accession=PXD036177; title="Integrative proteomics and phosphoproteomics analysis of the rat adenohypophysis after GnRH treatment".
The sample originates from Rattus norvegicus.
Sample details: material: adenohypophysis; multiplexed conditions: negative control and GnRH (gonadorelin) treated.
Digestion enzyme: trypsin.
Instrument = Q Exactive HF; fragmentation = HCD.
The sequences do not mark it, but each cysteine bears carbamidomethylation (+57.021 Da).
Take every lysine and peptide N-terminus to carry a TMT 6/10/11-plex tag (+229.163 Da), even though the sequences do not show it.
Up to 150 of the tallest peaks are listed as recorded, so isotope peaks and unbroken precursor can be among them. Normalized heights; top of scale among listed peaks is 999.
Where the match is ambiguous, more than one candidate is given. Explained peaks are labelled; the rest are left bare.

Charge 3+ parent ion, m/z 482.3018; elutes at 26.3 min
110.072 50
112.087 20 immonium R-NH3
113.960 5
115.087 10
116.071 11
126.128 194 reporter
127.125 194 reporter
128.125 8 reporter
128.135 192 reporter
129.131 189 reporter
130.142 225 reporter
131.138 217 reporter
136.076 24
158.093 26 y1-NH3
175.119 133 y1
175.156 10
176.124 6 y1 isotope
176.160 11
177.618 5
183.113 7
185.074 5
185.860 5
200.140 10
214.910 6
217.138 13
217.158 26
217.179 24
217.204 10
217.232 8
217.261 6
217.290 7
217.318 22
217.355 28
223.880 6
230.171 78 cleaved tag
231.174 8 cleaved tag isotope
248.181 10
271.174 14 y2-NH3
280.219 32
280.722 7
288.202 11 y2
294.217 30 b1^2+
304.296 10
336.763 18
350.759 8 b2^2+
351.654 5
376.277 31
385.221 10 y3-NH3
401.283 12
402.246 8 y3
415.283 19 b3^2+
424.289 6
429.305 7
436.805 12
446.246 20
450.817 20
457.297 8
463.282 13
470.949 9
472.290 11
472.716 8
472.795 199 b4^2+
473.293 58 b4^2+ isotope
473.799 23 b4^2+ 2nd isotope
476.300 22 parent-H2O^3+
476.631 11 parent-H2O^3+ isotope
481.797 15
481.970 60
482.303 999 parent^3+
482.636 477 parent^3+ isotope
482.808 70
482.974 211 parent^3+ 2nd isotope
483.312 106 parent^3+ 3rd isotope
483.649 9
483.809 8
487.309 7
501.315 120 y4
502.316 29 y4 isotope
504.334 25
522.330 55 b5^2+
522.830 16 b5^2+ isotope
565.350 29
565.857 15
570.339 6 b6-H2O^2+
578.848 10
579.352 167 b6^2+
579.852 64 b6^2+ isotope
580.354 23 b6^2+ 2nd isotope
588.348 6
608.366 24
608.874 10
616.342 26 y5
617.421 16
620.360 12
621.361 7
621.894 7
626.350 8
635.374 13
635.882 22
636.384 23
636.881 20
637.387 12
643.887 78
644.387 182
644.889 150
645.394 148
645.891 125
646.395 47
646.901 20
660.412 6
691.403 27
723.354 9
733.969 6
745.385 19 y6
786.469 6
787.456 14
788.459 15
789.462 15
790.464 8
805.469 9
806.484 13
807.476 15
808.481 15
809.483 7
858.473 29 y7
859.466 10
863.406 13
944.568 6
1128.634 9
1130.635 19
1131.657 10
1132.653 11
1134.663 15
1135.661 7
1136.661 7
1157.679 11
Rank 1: KLEDVNIR
Confidence in the match: 99%
Other possibilities: none
Elemental formula: C58[13C]8H115N15[15N]2O18
Calculated mass: 1443.8815 Da
Precursor mass error: +1.4 ppm
Source protein: Tumor protein D52 (Tpd52, A0A8I6A6K8)
Taxon: Rattus norvegicus
Neutral mass: 1443.884 Da
Stretches of unproven order: none